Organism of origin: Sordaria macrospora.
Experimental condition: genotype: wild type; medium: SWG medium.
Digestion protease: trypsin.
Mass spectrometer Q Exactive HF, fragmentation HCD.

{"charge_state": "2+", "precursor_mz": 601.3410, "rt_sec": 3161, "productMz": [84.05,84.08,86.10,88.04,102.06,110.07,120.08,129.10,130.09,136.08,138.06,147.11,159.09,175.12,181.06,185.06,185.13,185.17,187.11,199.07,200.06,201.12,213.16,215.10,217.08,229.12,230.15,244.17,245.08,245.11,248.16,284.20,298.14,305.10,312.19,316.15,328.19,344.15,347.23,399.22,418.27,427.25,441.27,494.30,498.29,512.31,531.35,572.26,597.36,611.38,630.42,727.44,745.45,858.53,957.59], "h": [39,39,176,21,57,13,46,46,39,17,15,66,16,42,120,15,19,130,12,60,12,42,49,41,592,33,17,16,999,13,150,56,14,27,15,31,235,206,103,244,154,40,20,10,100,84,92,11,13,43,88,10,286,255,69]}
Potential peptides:
1. DEVIDVIAVTK, near certain
Chemical formula: C53H92N12O19
Explained intensity: 87%
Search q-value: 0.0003
Protein: Large ribosomal subunit protein uL3 (SMACR_04198, A0A8S8ZHN6)
Taxon: Sordaria macrospora
Measured neutral mass: 1200.667 Da
Fragment matches: 84.05 imm(E-18), 84.08 imm(K-17), 86.10 imm(L/I), 88.04 a1, 102.06 imm(E), 129.10 y1-18, 130.09 y1-17, 147.11 y1, 185.13 internal-IA, 185.17 internal-VI-28, 187.11 internal-DV-28, 201.12 internal-VT, 213.16 internal-VI, 215.10 internal-DV, 217.08 a2, 229.12 internal-EV, 230.15 y2-18, 245.08 b2, 248.16 y2, 284.20 internal-VIA, 316.15 a3, 328.19 internal-VID, 344.15 b3, 347.23 y3, 399.22 internal-DVIA, 418.27 y4, 427.25 internal-VIDV, 441.27 internal-IDVI, 531.35 y5, 572.26 b5, 630.42 y6, 727.44 y7-18, 745.45 y7, 858.53 y8, 957.59 y9